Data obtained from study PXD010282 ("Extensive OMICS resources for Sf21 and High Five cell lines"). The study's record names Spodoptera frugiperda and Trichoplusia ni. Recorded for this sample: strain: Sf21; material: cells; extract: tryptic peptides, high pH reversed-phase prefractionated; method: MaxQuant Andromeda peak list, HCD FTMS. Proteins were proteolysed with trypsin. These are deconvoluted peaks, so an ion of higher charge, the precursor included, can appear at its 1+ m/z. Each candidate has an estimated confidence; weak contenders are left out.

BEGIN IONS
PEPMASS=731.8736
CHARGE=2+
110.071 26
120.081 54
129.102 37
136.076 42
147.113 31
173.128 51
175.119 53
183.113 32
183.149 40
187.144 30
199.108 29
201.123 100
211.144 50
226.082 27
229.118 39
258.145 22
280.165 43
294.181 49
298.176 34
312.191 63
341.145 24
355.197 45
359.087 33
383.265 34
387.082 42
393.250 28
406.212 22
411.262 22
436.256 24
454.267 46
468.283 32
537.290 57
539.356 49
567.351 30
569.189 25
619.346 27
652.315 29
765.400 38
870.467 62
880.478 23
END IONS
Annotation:
* 175.119 = y1
* 870.467 = y8
* 201.123 = b2
* 183.113 = b2-H2O
* 173.128 = a2
* 120.081 = imm. F
Candidate peptides:
* SIMNFPIGGIEER (fairly high)
Chemical formula: C64H103N17O20S
Theoretical neutral mass: 1461.7286 Da
Error: +2.8 ppm
Backbone bonds with an ion: 3 of 12
Residues whose order the peaks leave open: S1-I2, M3-F5, P6-E12